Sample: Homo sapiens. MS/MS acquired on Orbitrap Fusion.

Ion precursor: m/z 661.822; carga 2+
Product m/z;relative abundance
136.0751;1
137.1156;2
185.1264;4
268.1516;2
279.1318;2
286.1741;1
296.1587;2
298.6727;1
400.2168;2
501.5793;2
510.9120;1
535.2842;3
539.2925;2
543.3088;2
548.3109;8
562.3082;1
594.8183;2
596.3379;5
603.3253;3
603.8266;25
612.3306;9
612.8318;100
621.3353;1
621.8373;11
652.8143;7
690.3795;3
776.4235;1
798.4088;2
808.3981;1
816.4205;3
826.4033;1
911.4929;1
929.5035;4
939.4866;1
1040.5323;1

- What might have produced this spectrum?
  ER[+10.0083]LGS[+79.9663]FGSITR[+10.0083]
Estimated probability: 98%

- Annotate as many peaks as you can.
  185.1264 = y(1), 286.1741 = y(2), 543.3088 = y(5), 690.3795 = y(6), 296.1587 = b(2), 816.4205 = y(8)-98, 929.5035 = y(9)-98, 548.3109 = y(10)-98^2+, 279.1318 = b(2)-17, 535.2842 = b(5)-98, 826.4033 = b(8)-98, 939.4866 = b(9)-98, 1040.5323 = b(10)-98, 612.8318 = parent-98^2+, 652.8143 = parent-18^2+